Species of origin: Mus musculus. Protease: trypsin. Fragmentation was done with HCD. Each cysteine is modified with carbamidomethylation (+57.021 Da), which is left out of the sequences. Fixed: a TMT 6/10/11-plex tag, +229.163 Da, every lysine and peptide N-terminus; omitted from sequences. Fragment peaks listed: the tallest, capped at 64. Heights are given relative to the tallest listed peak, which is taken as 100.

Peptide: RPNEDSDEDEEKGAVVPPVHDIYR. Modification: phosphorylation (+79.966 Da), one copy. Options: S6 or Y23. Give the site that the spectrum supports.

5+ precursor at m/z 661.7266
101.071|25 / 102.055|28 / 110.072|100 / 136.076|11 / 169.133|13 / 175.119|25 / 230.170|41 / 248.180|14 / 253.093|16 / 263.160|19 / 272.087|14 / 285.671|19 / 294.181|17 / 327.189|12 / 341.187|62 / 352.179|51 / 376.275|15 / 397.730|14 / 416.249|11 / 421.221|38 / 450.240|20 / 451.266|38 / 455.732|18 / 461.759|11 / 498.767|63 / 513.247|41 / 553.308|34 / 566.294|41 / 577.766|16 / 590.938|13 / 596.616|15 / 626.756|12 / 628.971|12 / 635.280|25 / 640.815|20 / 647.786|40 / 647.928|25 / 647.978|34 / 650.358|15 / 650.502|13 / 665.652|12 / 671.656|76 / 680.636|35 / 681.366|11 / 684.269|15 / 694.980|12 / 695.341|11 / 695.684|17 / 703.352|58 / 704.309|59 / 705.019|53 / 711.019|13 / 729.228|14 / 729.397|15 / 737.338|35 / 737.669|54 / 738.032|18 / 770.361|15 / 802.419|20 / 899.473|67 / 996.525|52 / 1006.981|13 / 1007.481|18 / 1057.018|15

So it is S6: RPNEDS[Phospho]DEDEEKGAVVPPVHDIYR. Agreement with y8^2+ at 498.767, b14^3+ at 704.309 and y7 at 899.473 is found for S6 but not for Y23.

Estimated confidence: 99%
Fragment ions: 102.055 = Imm-E, 110.072 = Imm-H, 136.076 = Imm-Y, 175.119 = y1, 230.170 = intact tag, 253.093 = int HD, 294.181 = int VPP, 352.179 = y5^2+, 421.221 = b5^2+, 450.240 = y7^2+, 451.266 = y3, 455.732 = b6-H3PO4^2+, 498.767 = y8^2+, 513.247 = b7-H3PO4^2+, 566.294 = y4, 577.766 = b8-H3PO4^2+, 626.756 = b8^2+, 635.280 = b9-H3PO4^2+, 680.636 = b13^3+, 684.269 = b9^2+, 703.352 = y5, 704.309 = b14^3+, 737.338 = b15^3+, 737.669 = b15^3+ 13C, 770.361 = b16^3+, 802.419 = y6, 899.473 = y7, 996.525 = y8, 1006.981 = b14-H3PO4^2+, 1007.481 = b14-H3PO4^2+ 13C